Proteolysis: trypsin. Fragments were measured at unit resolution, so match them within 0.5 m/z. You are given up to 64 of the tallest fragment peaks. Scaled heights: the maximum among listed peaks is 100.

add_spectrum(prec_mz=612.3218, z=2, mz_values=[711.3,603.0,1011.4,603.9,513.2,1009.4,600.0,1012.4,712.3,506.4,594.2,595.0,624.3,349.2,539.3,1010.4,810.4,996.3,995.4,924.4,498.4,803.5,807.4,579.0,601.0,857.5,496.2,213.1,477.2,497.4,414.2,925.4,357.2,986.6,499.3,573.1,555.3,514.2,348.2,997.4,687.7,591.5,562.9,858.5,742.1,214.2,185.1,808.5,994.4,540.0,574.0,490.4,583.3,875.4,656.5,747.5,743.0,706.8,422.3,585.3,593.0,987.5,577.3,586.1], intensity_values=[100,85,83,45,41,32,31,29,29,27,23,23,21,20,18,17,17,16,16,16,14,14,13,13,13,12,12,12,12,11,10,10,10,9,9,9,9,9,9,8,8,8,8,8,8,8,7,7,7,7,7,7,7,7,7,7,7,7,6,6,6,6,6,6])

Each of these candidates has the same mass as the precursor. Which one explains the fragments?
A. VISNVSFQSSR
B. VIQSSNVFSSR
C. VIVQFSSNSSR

A
Matched b and y ions: 15 for A, 8 for B and 6 for C.

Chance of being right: 99%
Interpreted peaks:
- a_2, 185.1
- b_2, 213.1
- y_3, 349.2
- b_4, 414.2
- y_4, 477.2
- b_5-NH3, 496.2
- y_9^2, 506.4
- b_5, 513.2
- b_5 13C, 514.2
- y_10^2, 562.9
- b_6-NH3, 583.3
- precursor-H2O^2, 603.0
- y_5, 624.3
- y_6, 711.3
- y_6 13C, 712.3
- y_7, 810.4
- b_8, 875.4
- y_8, 924.4
- y_8 13C, 925.4
- y_9-NH3, 994.4
- y_9, 1011.4
- y_9 13C, 1012.4